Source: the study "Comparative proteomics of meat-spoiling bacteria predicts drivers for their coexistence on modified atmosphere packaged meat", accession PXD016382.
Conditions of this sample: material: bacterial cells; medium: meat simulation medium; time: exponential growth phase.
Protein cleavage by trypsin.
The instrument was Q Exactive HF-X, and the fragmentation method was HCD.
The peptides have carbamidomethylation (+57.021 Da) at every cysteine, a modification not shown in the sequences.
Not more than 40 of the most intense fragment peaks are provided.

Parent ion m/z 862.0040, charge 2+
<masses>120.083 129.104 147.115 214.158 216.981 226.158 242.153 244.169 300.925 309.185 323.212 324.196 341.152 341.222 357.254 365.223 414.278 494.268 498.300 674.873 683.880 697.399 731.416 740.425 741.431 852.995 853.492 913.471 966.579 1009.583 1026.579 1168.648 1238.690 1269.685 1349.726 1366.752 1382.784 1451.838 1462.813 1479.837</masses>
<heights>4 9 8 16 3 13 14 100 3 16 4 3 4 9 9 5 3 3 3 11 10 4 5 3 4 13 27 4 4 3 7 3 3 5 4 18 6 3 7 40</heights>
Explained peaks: 147.12 -> y1 +K | 244.17 -> y2 +P | 357.25 -> y3 +I | 697.40 -> y6 +PNE | 966.58 -> y8 +RL | 1168.65 -> y10 +SD | 1382.78 -> y12 +LT | 741.43 -> y13 2+ +V | 242.15 -> b2 +QI | 341.22 -> b3 +V | 1366.75 -> b12 | 683.88 -> b12 2+ | 1479.84 -> b13 +I | 740.43 -> b13 2+ | 129.10 -> y1-H2O | 226.16 -> y2-H2O | 323.21 -> b3-H2O | 324.20 -> b3-NH3 | 1009.58 -> b9-NH3 | 1349.73 -> b12-NH3 | 674.87 -> b12-H2O 2+ | 1462.81 -> b13-NH3 | 731.42 -> b13-H2O 2+ | 214.16 -> a2 | 1451.84 -> a13 | 853.00 -> precursor-H2O 2+ | 853.49 -> precursor-NH3 2+ | 341.15 -> PNE internal
Best match: QIVLTSDRLPNEIPK
ID confidence: secure, 99%
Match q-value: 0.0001 | Measured neutral mass: 1721.993 Da